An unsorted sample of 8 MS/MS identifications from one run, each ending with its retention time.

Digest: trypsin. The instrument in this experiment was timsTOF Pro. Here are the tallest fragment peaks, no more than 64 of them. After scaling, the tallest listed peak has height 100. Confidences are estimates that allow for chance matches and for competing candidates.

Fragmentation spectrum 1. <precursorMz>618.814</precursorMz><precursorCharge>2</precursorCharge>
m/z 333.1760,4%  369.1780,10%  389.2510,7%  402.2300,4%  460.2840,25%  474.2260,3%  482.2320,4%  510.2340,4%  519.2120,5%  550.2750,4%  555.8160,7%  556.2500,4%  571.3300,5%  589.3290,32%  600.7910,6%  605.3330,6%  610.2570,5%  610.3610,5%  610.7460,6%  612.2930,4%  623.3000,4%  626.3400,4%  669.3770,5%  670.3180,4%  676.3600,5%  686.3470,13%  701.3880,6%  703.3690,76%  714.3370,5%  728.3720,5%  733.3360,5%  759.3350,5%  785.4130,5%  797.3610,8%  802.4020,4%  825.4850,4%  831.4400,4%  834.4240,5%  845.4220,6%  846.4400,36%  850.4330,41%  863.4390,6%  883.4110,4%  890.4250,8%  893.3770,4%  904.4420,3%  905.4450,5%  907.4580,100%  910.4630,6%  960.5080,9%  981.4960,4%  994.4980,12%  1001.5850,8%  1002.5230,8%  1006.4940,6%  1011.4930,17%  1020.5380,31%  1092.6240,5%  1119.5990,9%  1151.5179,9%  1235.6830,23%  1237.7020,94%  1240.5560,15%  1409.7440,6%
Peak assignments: 389.2510 -> y3, 460.2840 -> y4, 589.3290 -> y5, 703.3690 -> y6, 850.4330 -> y7, 907.4580 -> y8, 1020.5380 -> y9, 686.3470 -> y6-NH3, 890.4250 -> y8-NH3, 1002.5230 -> y9-H2O, 369.1780 -> b4-H2O, 759.3350 -> b7-H2O
Peptide matches:
- ESLGFNEATIR: 99%
RT: 16.8 min

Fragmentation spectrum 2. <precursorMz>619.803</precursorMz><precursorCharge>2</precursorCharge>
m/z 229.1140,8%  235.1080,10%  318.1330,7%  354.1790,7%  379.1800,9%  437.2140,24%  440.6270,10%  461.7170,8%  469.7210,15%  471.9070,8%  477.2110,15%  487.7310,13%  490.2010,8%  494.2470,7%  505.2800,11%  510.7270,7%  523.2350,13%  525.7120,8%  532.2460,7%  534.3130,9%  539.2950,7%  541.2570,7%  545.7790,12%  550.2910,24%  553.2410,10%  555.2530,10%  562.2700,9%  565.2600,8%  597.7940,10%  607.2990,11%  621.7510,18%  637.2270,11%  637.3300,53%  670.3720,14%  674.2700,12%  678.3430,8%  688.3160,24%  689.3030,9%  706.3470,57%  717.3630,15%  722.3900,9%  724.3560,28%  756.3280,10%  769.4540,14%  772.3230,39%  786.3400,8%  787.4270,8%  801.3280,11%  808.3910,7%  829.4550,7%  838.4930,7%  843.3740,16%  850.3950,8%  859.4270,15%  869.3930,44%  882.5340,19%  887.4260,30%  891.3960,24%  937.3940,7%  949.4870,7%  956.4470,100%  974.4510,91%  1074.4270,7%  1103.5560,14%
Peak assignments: 689.3030 -> y6, 437.2140 -> b4, 550.2910 -> b5, 637.3300 -> b6, 724.3560 -> b7, 887.4260 -> b8, 974.4510 -> b9, 487.7310 -> b9 2+, 706.3470 -> b7-H2O, 956.4470 -> b9-H2O, 859.4270 -> a8, 235.1080 -> int. SF
Peptide matches:
- IAHDISSYSFV: 99%
RT: 19.9 min

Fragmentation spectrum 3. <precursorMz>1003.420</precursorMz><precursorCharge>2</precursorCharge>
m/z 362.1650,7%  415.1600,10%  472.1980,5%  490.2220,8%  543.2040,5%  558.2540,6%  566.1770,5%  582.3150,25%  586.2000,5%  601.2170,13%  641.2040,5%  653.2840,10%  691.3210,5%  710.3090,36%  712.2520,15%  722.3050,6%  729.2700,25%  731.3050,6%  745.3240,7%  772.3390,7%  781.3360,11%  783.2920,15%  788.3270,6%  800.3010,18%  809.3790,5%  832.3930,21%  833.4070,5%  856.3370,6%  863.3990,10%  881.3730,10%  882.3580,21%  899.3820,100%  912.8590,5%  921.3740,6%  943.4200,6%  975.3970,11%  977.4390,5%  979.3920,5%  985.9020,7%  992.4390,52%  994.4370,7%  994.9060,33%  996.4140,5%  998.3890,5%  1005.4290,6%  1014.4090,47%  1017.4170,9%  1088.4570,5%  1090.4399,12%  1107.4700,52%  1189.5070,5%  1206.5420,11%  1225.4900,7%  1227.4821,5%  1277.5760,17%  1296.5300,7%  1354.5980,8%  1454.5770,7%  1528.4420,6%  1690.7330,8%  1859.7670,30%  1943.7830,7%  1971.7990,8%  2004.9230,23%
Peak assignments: 362.1650 -> y4, 490.2220 -> y6, 653.2840 -> y7, 710.3090 -> y8, 781.3360 -> y9, 992.4390 -> y11, 1107.4700 -> y12, 1206.5420 -> y13, 1277.5760 -> y14, 415.1600 -> b5, 601.2170 -> b7, 729.2700 -> b9, 800.3010 -> b10, 899.3820 -> b11, 1014.4090 -> b12, 1225.4900 -> b14, 1296.5300 -> b15, 1859.7670 -> b21, 975.3970 -> y11-NH3, 1090.4399 -> y12-NH3, 1189.5070 -> y13-NH3, 641.2040 -> b8-NH3, 712.2520 -> b9-NH3, 783.2920 -> b10-NH3, 881.3730 -> b11-H2O, 882.3580 -> b11-NH3, 996.4140 -> b12-H2O, 994.4370 -> precursor-H2O 2+, 994.9060 -> precursor-NH3 2+
Peptide matches:
- GGDNAGEGAAVDPNAGYGANTGA: 99%
RT: 14.8 min

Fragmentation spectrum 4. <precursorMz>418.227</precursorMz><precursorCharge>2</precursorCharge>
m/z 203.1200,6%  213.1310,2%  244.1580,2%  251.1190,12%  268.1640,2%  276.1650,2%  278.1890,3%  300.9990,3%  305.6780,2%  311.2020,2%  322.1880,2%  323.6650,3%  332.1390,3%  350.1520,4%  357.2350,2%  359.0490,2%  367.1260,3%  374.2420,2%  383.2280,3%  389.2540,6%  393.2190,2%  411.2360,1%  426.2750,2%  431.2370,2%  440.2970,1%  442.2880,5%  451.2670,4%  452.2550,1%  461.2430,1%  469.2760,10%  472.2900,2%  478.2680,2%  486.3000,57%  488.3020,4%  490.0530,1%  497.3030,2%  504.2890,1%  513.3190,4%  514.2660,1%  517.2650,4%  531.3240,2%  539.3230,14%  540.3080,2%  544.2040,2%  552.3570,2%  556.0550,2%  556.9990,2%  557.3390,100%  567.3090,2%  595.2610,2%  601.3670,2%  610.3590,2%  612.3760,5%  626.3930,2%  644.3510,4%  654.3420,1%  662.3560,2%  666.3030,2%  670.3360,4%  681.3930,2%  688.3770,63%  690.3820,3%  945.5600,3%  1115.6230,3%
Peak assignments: 276.1650 -> y2, 486.3000 -> y4, 557.3390 -> y5, 688.3770 -> y6, 350.1520 -> b3, 469.2760 -> y4-NH3, 539.3230 -> y5-H2O, 540.3080 -> y5-NH3, 332.1390 -> b3-H2O, 251.1190 -> a2, 383.2280 -> int. APLT
Peptide matches:
- FMAPLTR: 99%
RT: 14.3 min

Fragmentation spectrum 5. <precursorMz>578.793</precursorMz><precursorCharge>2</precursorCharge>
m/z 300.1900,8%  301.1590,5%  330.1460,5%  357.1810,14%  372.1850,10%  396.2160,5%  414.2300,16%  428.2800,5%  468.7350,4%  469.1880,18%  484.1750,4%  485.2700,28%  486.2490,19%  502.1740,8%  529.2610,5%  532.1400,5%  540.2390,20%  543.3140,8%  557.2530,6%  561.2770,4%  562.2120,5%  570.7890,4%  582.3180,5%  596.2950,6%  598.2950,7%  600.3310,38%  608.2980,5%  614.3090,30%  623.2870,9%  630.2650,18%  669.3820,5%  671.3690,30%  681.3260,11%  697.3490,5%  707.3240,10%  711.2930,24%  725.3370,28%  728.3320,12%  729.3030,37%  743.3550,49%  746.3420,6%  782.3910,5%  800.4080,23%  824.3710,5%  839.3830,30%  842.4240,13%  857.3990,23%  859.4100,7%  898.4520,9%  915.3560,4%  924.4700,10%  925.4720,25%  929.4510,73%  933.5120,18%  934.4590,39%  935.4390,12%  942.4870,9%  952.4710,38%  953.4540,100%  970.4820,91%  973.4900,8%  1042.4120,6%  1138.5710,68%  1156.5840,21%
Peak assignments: 300.1900 -> y3, 428.2800 -> y4, 543.3140 -> y5, 600.3310 -> y6, 671.3690 -> y7, 800.4080 -> y8, 929.4510 -> y9, 357.1810 -> b3, 557.2530 -> b5, 729.3030 -> b7, 857.3990 -> b8, 970.4820 -> b9, 582.3180 -> y6-H2O, 782.3910 -> y8-H2O, 469.1880 -> b4-NH3, 711.2930 -> b7-H2O, 839.3830 -> b8-H2O, 952.4710 -> b9-H2O, 953.4540 -> b9-NH3, 529.2610 -> a5, 942.4870 -> a9, 1156.5840 -> precursor, 372.1850 -> int. AGDK, 414.2300 -> int. GDKL
Peptide matches:
- QVEEAGDKLPA: 99%
RT: 11.2 min

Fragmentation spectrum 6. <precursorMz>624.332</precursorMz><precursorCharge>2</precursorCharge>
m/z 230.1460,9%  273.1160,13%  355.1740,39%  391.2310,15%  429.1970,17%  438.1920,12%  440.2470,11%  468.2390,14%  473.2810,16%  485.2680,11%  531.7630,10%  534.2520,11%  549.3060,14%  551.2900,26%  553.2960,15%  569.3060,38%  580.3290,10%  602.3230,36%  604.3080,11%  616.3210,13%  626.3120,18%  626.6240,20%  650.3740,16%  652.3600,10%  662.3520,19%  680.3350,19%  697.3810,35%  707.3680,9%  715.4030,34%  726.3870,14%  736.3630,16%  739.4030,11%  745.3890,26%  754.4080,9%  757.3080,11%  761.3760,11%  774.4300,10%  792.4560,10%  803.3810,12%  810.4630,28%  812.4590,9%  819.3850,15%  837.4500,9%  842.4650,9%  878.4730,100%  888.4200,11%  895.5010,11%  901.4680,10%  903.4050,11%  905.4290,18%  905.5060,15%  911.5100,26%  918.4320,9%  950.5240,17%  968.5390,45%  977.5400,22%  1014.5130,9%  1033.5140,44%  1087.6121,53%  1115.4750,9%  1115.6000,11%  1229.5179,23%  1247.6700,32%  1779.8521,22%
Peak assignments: 438.1920 -> y4, 905.4290 -> y8, 1033.5140 -> y9, 697.3810 -> b6, 810.4630 -> b7, 911.5100 -> b8, 968.5390 -> b9, 1115.6000 -> b10, 534.2520 -> y5-NH3, 792.4560 -> b7-H2O, 950.5240 -> b9-H2O, 468.2390 -> int. PEQL, 626.3120 -> int. PEQLTG
Peptide matches:
- LTKPEQLTGFN: 99%
RT: 15.5 min

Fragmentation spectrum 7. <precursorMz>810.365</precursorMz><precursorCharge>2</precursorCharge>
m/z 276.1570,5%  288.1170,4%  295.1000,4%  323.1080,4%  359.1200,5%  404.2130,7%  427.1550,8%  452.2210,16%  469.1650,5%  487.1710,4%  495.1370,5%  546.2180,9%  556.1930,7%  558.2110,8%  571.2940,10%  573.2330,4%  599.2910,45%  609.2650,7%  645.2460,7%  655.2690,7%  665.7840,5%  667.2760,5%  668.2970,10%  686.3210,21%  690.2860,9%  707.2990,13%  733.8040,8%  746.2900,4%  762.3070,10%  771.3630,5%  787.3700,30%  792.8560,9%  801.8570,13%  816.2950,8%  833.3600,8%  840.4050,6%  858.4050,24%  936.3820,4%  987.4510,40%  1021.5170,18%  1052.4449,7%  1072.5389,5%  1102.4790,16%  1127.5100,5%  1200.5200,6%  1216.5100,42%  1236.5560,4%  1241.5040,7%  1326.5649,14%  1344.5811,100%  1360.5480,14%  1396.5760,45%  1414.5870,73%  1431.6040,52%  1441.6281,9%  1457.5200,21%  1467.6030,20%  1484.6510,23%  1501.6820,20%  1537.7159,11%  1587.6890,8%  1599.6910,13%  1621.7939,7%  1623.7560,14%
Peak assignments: 276.1570 -> y3, 404.2130 -> y4, 833.3600 -> y8, 452.2210 -> b4, 599.2910 -> b5, 686.3210 -> b6, 787.3700 -> b7, 858.4050 -> b8, 987.4510 -> b9, 1102.4790 -> b10, 1216.5100 -> b11, 1344.5811 -> b12, 1431.6040 -> b13, 840.4050 -> b8-H2O, 1326.5649 -> b12-H2O, 1414.5870 -> b13-NH3, 707.2990 -> b13-H2O 2+, 1484.6510 -> b14-H2O, 571.2940 -> a5, 801.8570 -> precursor-NH3 2+, 359.1200 -> int. EDN
Peptide matches:
- HSQVFSTAEDNQSAV: 99%
RT: 13.2 min

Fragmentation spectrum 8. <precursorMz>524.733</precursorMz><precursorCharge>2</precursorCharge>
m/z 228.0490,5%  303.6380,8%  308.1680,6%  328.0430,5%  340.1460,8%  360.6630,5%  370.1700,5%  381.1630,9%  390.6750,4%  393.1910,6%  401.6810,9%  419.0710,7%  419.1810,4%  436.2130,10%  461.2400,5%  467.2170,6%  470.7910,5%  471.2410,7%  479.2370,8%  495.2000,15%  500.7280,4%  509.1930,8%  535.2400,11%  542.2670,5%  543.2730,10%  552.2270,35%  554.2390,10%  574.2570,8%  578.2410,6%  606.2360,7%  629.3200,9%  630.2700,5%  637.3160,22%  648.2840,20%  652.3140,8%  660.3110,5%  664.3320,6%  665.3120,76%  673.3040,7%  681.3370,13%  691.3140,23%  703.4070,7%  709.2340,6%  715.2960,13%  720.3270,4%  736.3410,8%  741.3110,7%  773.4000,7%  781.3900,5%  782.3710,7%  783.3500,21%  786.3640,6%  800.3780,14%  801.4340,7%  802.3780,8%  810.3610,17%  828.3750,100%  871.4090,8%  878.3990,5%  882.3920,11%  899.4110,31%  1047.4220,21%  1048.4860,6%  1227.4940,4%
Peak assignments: 691.3140 -> y6, 495.2000 -> b4, 552.2270 -> b5, 665.3120 -> b6, 828.3750 -> b7, 899.4110 -> b8, 648.2840 -> b6-NH3, 810.3610 -> b7-H2O, 882.3920 -> b8-NH3, 637.3160 -> a6, 800.3780 -> a7, 871.4090 -> a8, 308.1680 -> int. HGL, 381.1630 -> int. WHG
Peptide matches:
- GNWHGLYAM: 99%
RT: 18.4 min